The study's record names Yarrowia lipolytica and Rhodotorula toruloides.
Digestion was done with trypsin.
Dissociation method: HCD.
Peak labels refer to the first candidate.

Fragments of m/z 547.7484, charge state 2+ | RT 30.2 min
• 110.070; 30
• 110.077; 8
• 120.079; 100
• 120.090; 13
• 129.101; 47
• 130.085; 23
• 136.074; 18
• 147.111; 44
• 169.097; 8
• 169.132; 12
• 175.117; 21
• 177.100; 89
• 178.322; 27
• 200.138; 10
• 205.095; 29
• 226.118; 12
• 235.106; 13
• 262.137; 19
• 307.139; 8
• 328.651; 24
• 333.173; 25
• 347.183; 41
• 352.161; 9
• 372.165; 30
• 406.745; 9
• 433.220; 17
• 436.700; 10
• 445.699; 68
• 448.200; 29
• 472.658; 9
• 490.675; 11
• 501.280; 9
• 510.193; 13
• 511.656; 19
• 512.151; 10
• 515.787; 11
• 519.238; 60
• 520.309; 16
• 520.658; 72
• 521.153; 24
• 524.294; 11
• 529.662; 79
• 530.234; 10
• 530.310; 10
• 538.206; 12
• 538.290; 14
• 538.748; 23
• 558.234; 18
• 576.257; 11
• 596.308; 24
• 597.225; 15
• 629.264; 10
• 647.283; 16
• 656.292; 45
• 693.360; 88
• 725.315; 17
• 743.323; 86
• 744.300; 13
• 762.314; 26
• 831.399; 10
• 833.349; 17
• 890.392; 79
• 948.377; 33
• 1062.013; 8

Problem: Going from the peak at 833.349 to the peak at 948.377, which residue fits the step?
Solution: Measured gap 115.028 versus residue mass 115.027: a match to aspartate (D).

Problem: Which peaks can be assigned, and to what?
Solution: 147.111: y1 +K, 262.137: y2 +D, 333.173: y3 +A, 448.200: y4 +D, 519.238: y5 +A, 656.292: y6 +H, 328.651: y6++, 743.323: y7 +S, 372.165: y7++, 890.392: y8 +F, 445.699: y8++, 205.095: b2 +GF, 352.161: b3 +F, 647.283: b6 +SHA, 762.314: b7 +D, 833.349: b8 +A, 948.377: b9 +D, 129.101: y1-H2O, 130.085: y1-NH3, 725.315: y7-H2O, 744.300: b7-H2O, 177.100: a2, 235.106: int. FS, 110.070: Imm-H, 120.079: Imm-F

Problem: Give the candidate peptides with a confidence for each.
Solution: GFFSHADADK (confidence 99%)

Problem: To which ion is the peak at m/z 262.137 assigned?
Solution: m/z 262.137 = y2; the last 2 residues (DK), charge 1+.